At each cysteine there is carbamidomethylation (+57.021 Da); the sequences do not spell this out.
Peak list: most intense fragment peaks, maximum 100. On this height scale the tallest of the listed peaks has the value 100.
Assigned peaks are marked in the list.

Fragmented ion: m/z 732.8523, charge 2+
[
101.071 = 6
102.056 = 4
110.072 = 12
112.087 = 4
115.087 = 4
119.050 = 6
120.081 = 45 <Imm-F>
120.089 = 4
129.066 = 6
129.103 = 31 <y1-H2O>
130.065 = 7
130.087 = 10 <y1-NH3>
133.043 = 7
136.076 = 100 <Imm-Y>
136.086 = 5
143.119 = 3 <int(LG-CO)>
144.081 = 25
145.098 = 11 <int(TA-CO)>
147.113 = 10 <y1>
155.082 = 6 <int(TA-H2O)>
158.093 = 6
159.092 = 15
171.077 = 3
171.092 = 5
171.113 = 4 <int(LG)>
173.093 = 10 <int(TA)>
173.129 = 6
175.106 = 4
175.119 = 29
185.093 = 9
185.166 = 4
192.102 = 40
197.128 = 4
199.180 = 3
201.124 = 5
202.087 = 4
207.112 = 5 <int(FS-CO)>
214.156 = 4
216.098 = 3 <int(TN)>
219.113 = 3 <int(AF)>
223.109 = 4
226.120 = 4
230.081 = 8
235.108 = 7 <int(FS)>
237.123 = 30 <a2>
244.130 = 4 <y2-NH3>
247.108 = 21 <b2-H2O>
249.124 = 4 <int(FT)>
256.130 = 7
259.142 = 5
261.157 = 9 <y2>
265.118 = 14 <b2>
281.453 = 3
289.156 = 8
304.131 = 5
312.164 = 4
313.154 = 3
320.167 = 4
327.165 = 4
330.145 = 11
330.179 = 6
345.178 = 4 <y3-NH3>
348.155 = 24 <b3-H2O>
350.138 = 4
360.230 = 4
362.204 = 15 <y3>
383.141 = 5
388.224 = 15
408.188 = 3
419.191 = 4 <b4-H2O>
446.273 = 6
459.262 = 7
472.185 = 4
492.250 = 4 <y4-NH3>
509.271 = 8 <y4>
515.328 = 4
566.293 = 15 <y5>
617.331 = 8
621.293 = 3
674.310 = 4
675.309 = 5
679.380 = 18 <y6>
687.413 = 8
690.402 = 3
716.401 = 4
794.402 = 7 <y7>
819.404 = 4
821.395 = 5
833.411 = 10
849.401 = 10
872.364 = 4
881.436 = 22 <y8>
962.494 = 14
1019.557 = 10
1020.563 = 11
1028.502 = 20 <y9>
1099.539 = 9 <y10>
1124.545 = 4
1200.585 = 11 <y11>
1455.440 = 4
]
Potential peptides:
1. YTTAFSDLGFTNK [99%]
Formula: C67H97N15O22
Precursor mass error: -2.2 ppm
Share of listed intensity explained: 51%
Cleavages seen: 11 of 12
Species: Elysia crispata
Precursor neutral mass: 1463.690 Da
Order not shown by the fragments: Y1-T2

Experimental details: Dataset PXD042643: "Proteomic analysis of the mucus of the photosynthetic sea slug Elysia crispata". The biological source of the sample is Elysia crispata. Sample conditions: material: mucus; time: adult. The enzyme used for digestion was trypsin. Fragment spectra were generated by HCD and measured on Q Exactive.